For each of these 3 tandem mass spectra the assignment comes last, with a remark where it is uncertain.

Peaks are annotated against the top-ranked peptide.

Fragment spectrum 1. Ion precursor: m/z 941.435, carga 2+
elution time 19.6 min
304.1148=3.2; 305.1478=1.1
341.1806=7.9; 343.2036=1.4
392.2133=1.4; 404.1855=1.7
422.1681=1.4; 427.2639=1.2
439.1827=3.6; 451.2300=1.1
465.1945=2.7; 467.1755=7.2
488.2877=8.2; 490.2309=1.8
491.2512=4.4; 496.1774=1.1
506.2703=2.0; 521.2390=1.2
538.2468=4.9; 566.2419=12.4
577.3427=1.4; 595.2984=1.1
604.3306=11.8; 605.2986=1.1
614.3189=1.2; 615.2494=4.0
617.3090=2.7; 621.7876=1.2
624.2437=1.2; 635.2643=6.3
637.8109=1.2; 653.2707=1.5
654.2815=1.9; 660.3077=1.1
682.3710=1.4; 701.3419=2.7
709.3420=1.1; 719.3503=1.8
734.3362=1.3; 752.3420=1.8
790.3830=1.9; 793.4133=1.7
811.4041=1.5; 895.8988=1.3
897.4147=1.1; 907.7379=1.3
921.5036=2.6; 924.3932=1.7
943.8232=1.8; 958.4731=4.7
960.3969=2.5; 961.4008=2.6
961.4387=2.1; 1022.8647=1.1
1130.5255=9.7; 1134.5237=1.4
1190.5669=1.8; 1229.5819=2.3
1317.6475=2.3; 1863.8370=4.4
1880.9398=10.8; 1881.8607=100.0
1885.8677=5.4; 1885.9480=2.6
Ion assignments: 488.29 is y(4); 682.37 is y(6); 811.40 is y(7); 958.47 is y(8); 1130.53 is y(10); 1229.58 is y(11); 304.11 is b(3); 467.18 is b(4); 566.24 is b(5); 653.27 is b(6); 752.34 is b(7); 924.39 is b(9); 793.41 is y(7)-H2O; 635.26 is b(6)-H2O; 734.34 is b(7)-H2O; 439.18 is a(4); 538.25 is a(5); 1881.86 is p; 465.19 is int(SDYV)
Peptide: TSDYVSVGDFEGHPMLK 99%
Residues whose order the peaks leave open: T1-D3, G8-D9, G12-H13, P14-K17

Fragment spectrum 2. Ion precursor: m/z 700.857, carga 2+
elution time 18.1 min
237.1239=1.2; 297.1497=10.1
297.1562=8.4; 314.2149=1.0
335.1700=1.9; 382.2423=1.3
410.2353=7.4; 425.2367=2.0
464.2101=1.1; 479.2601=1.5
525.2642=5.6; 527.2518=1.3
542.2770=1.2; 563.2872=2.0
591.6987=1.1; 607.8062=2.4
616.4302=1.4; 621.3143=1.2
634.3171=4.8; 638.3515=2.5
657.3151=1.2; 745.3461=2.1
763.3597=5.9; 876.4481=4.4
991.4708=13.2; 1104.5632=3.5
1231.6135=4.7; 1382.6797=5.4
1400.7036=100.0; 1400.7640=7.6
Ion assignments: 335.17 is y(3); 464.21 is y(4); 563.29 is y(5); 634.32 is y(6); 763.36 is y(7); 876.45 is y(8); 991.47 is y(9); 1104.56 is y(10); 297.16 is b(3); 410.24 is b(4); 525.26 is b(5); 638.35 is b(6); 745.35 is y(7)-H2O; 607.81 is y(11)-H2O(2+); 621.31 is b(6)-NH3; 382.24 is a(4); 1400.70 is p
Peptide: PAQIDLEAVEGMK 50%; PAQIDIEAVEGMK 50%
The I/L forms fit the peaks equally well.

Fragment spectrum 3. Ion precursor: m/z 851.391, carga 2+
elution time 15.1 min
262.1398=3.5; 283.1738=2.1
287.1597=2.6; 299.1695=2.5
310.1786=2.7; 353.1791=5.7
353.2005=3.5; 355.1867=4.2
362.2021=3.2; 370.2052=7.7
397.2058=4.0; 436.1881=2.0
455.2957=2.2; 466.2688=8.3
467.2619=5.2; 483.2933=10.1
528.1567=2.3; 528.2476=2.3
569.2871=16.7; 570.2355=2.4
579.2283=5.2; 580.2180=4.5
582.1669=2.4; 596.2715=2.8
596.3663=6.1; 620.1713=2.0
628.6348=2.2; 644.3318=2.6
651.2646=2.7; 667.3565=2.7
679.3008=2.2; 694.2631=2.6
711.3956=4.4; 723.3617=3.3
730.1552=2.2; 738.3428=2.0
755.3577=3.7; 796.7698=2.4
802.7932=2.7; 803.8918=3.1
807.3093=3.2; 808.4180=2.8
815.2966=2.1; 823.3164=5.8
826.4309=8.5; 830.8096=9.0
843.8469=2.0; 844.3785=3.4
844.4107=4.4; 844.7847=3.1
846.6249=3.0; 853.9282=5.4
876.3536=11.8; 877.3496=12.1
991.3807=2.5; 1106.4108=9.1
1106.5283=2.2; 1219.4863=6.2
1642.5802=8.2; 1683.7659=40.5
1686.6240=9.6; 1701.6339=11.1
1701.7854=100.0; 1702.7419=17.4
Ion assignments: 262.14 is y(2); 579.23 is y(5); 876.35 is y(8); 991.38 is y(9); 1106.41 is y(10); 1219.49 is y(11); 299.17 is b(3); 370.21 is b(4); 483.29 is b(5); 596.37 is b(6); 711.40 is b(7); 826.43 is b(8); 353.18 is b(4)-NH3; 466.27 is b(5)-NH3; 808.42 is b(8)-H2O; 1106.53 is b(11)-NH3; 455.30 is a(5); 877.35 is y(8) 13C
Peptide: QVAAILDDPEASDN[Deamidated]DK 90%
Residues whose order the peaks leave open: Q1-A3, P9-A11, S12-N14, D15-K16

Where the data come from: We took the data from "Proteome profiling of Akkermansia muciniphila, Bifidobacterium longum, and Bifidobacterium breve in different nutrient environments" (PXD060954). Species of origin: Akkermansia muciniphila ATCC BAA-835. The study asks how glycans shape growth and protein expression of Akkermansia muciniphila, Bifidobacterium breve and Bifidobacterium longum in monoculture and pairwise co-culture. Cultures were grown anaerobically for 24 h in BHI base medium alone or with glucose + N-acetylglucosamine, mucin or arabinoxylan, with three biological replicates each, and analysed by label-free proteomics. The sample: strain: ATCC BAA-835; treatment: monoculture; medium: BHI base medium; material: cell pellet; time: 24 h. Proteins were subjected to digestion with trypsin. Acquired on timsTOF Pro.